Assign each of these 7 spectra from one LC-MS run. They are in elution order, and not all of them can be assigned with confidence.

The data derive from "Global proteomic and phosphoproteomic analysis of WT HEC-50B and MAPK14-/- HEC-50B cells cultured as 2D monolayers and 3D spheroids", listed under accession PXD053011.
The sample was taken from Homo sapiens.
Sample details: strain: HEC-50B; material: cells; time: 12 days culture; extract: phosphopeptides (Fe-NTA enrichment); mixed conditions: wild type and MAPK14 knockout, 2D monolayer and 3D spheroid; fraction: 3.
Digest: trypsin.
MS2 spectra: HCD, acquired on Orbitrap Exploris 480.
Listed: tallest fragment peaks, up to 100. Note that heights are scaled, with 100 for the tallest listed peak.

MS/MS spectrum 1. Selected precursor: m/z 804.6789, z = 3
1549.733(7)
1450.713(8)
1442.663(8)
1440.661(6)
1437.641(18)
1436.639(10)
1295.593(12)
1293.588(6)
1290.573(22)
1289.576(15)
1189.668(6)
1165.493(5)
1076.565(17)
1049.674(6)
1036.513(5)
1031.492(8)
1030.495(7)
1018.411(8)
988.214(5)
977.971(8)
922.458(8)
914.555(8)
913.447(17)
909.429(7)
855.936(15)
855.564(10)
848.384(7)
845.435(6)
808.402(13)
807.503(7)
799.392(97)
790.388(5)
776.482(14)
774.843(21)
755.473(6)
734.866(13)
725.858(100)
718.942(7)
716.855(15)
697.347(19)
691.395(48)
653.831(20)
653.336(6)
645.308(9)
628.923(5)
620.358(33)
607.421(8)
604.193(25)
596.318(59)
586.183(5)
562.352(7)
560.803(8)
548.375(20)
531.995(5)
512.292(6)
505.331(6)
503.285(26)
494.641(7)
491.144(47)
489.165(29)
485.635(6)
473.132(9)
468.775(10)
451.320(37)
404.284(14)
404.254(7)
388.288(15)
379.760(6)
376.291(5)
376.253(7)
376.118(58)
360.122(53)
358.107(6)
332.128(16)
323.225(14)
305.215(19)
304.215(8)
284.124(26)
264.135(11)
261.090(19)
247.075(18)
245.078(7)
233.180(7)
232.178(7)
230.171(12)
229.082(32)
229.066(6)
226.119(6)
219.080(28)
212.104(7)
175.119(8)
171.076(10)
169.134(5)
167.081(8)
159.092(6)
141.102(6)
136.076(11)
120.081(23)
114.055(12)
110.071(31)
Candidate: [Acetyl]-ADMEDLFGSDADS[Phospho]EAERK[TMTpro] (prob. 0.99)
Peaks accounted for:
  114.055 b1
  120.081 immonium F
  219.080 internal DM-CO
  229.082 b2
  245.078 internal ED
  247.075 internal DM
  261.090 internal ME
  304.215 y2++
  305.215 whole tag
  332.128 a3
  358.107 internal DME-H2O
  360.122 b3
  376.118 internal DME
  404.254 y4++
  451.320 y1
  468.775 y5++
  489.165 b4
  491.144 internal DMED
  503.285 y6-H3PO4++
  560.803 y7-H3PO4++
  586.183 b5-H2O
  596.318 y8-H3PO4++
  604.193 b5
  607.421 y2
  645.308 y8++
  653.831 y9-H3PO4++
  697.347 y10-H3PO4++
  725.858 y11-H3PO4++
  774.843 y11++
  799.392 y12-H3PO4++
  807.503 y4
  848.384 y12++
  855.936 y13-H3PO4++
  913.447 y14-H3PO4++
  977.971 y15-H3PO4++
  1450.713 y11-H3PO4

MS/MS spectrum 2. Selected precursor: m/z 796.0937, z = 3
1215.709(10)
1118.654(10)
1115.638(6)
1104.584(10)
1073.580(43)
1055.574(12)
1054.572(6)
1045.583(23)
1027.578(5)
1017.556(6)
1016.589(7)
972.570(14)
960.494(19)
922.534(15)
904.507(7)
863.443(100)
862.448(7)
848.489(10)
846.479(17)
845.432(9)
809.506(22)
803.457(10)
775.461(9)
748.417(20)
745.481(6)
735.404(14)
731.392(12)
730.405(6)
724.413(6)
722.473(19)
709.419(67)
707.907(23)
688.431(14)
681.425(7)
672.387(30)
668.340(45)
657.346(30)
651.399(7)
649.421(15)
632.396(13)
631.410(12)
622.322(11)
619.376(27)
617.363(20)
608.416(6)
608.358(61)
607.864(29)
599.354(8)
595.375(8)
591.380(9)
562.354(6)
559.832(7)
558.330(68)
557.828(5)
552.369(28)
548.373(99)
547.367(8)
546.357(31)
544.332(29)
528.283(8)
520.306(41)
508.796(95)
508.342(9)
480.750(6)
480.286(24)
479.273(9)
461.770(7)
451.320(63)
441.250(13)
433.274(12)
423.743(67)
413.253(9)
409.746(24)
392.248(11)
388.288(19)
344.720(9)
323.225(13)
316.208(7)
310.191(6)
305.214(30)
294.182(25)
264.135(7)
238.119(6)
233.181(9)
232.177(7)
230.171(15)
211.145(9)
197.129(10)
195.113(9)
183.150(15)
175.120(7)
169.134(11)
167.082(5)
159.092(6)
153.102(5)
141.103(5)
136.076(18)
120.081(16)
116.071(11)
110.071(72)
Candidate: [TMTpro]-SQVEDPLPPVFSGT[Phospho]PK[TMTpro] (prob. 0.90) / [TMTpro]-SQVEDPLPPVFS[Phospho]GTPK[TMTpro] (prob. 0.10)
Peaks accounted for (top candidate):
  120.081 immonium F
  294.182 internal PPV
  305.214 whole tag
  316.208 y3-H3PO4++
  344.720 y4-H3PO4++
  392.248 b1
  441.250 internal PPVF
  451.320 y1
  461.770 y6-H3PO4++
  520.306 b2
  528.283 internal PPVFS
  548.373 y2
  559.832 y8-H3PO4++
  591.380 a3
  608.358 y9-H3PO4++
  619.376 b3
  631.410 y3-H3PO4
  657.346 y9++
  688.431 y4-H3PO4
  730.405 b4-H2O
  731.392 b4-NH3
  748.417 b4
  775.461 y5-H3PO4
  845.432 b5-H2O
  863.443 b5
  922.534 y6-H3PO4
  960.494 b6
  1045.583 a7
  1055.574 b7-H2O
  1073.580 b7
  1118.654 y8-H3PO4
  1215.709 y9-H3PO4

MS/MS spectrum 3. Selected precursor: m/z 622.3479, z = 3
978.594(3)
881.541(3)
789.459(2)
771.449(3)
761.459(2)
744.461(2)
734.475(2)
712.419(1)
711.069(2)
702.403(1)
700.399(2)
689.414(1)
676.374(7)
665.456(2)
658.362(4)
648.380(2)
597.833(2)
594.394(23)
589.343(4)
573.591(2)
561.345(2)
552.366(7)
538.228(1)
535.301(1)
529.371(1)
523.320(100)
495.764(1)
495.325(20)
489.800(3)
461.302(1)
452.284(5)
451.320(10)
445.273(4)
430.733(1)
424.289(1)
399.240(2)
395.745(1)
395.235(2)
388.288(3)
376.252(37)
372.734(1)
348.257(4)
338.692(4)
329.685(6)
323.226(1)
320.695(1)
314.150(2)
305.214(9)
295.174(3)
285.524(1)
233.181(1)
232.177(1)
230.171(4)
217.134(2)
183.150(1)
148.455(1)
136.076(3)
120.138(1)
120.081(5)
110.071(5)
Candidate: [TMTpro]-FHSLPFS[Phospho]LTK[TMTpro] (prob. 0.99)
Peaks accounted for:
  110.071 immonium H
  120.081 immonium F
  295.174 b2++
  305.214 whole tag
  329.685 b3-H2O++
  338.692 b3++
  395.235 b4++
  424.289 a1
  451.320 y1
  452.284 b1
  489.800 y6-H3PO4++
  552.366 y2
  561.345 a2
  589.343 b2
  648.380 a3
  658.362 b3-H2O
  665.456 y3
  676.374 b3
  734.475 y4-H3PO4
  761.459 a4
  771.449 b4-H2O
  789.459 b4
  881.541 y5-H3PO4
  978.594 y6-H3PO4

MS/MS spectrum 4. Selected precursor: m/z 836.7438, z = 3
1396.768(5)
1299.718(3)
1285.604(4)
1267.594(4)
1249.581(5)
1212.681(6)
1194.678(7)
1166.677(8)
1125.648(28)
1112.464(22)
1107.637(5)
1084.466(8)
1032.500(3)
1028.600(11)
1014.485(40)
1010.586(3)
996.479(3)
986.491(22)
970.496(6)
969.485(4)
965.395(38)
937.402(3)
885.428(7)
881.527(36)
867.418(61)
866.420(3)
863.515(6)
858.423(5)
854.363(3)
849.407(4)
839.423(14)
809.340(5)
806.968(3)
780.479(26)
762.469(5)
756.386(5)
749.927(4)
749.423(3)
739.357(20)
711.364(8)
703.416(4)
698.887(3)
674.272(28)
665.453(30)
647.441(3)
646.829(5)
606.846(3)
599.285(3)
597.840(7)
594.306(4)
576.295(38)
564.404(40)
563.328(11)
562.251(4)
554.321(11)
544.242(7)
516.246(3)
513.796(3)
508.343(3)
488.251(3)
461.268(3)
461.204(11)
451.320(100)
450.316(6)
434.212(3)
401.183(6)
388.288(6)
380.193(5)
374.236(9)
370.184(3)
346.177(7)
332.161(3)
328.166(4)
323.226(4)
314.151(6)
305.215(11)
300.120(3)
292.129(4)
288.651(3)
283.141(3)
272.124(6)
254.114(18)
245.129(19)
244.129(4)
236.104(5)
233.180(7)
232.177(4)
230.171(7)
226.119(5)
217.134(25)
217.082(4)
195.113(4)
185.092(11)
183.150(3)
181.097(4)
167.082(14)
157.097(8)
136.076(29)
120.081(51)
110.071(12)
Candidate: [TMTpro]-S[Phospho]SDYQFPSSPFTDTLK[TMTpro] (prob. 0.70) / [TMTpro]-SS[Phospho]DYQFPSSPFTDTLK[TMTpro] (prob. 0.30)
Peaks accounted for (top candidate):
  120.081 immonium F
  136.076 immonium Y
  157.097 internal PS-CO
  167.082 internal PS-H2O
  185.092 internal PS
  217.082 internal TD
  217.134 internal FP-CO
  245.129 internal FP
  254.114 internal PSS-H2O
  272.124 internal PSS
  292.129 internal YQ
  305.215 whole tag
  314.151 internal FPS-H2O
  328.166 internal PFT-H2O
  332.161 internal FPS
  346.177 internal PFT
  451.320 y1
  461.204 internal PFTD
  461.268 b2-H3PO4
  516.246 internal PSSPF
  554.321 y7-H2O++
  562.251 internal PFTDT
  563.328 y7++
  564.404 y2
  576.295 b3-H3PO4
  597.840 y8-H2O++
  606.846 y8++
  647.441 y3-H2O
  665.453 y3
  674.272 b3
  698.887 y10++
  739.357 b4-H3PO4
  762.469 y4-H2O
  780.479 y4
  863.515 y5-H2O
  867.418 b5-H3PO4
  881.527 y5
  937.402 a5
  965.395 b5
  1010.586 y6-H2O
  1014.485 b6-H3PO4
  1028.600 y6
  1084.466 a6
  1107.637 y7-H2O
  1112.464 b6
  1125.648 y7
  1194.678 y8-H2O
  1212.681 y8
  1285.604 b9-H3PO4
  1299.718 y9
  1396.768 y10

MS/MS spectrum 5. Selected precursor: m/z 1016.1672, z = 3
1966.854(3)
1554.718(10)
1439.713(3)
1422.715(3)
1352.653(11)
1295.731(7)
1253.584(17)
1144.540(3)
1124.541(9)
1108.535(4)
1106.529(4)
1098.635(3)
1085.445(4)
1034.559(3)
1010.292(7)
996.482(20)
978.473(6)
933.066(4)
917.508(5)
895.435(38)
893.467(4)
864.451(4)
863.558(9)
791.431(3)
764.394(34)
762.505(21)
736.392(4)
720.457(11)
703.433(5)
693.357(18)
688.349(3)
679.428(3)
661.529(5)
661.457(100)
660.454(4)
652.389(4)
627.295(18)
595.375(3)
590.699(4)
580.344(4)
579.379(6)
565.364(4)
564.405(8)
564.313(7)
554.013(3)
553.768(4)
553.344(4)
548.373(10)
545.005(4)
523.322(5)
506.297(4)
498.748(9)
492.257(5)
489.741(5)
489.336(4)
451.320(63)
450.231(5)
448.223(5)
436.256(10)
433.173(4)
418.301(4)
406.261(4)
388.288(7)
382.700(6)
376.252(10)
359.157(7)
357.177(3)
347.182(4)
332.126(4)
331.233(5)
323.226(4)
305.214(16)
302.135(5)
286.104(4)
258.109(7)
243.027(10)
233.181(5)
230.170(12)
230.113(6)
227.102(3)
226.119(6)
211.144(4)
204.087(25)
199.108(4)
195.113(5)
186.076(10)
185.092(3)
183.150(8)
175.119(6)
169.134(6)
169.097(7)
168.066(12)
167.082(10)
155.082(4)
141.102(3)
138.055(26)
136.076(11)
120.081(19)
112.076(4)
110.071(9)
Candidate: [TMTpro]-MQEAMTQEVSDVFS[Phospho]DTTTPIK[TMTpro] (prob. 0.70) / [TMTpro]-MQEAMTQEVSDVFSDT[Phospho]TTPIK[TMTpro] (prob. 0.15)
Peaks accounted for (top candidate):
  120.081 immonium F
  183.150 internal PI-CO
  199.108 internal TP
  211.144 internal PI
  230.113 internal TQ
  258.109 internal QE
  302.135 internal VSD
  305.214 whole tag
  331.233 y3++
  332.126 internal EAM
  357.177 internal QEV
  359.157 internal TQE
  433.173 internal EAMT
  436.256 b1
  451.320 y1
  564.313 b2
  564.405 y2
  661.457 y3
  688.349 y9-H2O++
  693.357 b3
  762.505 y4
  764.394 b4
  863.558 y5
  895.435 b5
  978.473 b6-H2O
  996.482 b6
  1106.529 b7-H2O
  1124.541 b7
  1253.584 b8
  1352.653 b9
  1554.718 b11

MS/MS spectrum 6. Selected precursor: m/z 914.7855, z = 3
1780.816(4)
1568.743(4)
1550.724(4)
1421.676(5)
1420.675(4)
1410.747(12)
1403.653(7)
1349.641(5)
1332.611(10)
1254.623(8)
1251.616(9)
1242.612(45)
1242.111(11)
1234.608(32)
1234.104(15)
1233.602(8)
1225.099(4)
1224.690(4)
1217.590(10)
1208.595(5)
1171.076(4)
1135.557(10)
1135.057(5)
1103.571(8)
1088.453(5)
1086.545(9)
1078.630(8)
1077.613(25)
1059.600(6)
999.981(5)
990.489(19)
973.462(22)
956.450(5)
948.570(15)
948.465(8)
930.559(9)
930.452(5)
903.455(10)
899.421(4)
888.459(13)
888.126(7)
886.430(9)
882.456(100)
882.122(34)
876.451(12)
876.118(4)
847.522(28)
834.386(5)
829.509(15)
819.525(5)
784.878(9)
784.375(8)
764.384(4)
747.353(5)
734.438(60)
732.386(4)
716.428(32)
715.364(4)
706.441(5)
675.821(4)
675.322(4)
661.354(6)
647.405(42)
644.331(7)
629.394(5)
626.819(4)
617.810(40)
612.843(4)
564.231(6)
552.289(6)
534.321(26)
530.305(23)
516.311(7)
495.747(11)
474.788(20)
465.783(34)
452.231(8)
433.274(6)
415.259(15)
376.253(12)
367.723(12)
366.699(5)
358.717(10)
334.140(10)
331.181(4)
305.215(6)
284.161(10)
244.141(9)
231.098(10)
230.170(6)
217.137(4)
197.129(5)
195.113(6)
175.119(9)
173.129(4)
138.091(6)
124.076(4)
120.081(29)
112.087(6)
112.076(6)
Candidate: [TMTpro]-AGTLSITEFADMLSGNAGGFRS[Phospho]R (prob. 0.90)
Peaks accounted for:
  112.087 immonium R-NH3
  120.081 immonium F
  175.119 y1
  231.098 internal TE
  244.141 y2-H3PO4
  305.215 whole tag
  331.181 y6-H3PO4++
  334.140 internal FAD
  366.699 y7-H3PO4++
  376.253 b1
  415.259 b2-H2O
  433.274 b2
  452.231 y9-H3PO4++
  495.747 y10-H3PO4++
  516.311 b3-H2O
  534.321 b3
  552.289 y11-H3PO4++
  617.810 y12-H3PO4++
  629.394 b4-H2O
  647.405 b4
  661.354 y6-H3PO4
  675.322 y13-H3PO4++
  675.821 y13-H3PO4++ isotope
  706.441 a5
  716.428 b5-H2O
  732.386 y7-H3PO4
  734.438 b5
  784.375 y15-H3PO4++
  784.878 y15-H3PO4++ isotope
  819.525 a6
  829.509 b6-H2O
  847.522 b6
  882.122 precursor-H3PO4+++
  882.456 precursor-H3PO4+++ isotope
  899.421 y17-H3PO4++
  903.455 y9-H3PO4
  930.559 b7-H2O
  948.570 b7
  990.489 y10-H3PO4
  1059.600 b8-H2O
  1077.613 b8
  1103.571 y11-H3PO4
  1135.057 y22-H3PO4++
  1135.557 y22-H3PO4++ isotope
  1224.690 b9
  1234.608 y12-H3PO4
  1349.641 y13-H3PO4
  1410.747 b11
  1420.675 y14-H3PO4
  1421.676 y14-H3PO4 isotope

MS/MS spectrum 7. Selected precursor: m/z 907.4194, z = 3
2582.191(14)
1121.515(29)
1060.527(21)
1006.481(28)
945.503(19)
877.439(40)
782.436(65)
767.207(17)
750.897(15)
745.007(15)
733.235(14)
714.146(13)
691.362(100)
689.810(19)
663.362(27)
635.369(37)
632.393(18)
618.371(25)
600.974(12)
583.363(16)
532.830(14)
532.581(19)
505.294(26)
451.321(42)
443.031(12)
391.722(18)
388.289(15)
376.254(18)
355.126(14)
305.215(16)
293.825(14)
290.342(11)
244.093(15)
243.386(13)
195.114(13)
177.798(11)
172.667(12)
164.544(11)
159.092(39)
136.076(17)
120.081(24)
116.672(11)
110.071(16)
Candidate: [TMTpro]-AEGEWEDQEALDYFS[Phospho]DK[TMTpro] (prob. 0.90)
Peaks accounted for:
  120.081 immonium F
  136.076 immonium Y
  159.092 immonium W
  244.093 internal DQ
  305.215 whole tag
  376.254 b1
  391.722 y4-H3PO4++
  451.321 y1
  505.294 b2
  635.369 y3-H3PO4
  663.362 a4
  691.362 b4
  782.436 y4-H3PO4
  877.439 b5
  945.503 y5-H3PO4
  1006.481 b6
  1060.527 y6-H3PO4
  1121.515 b7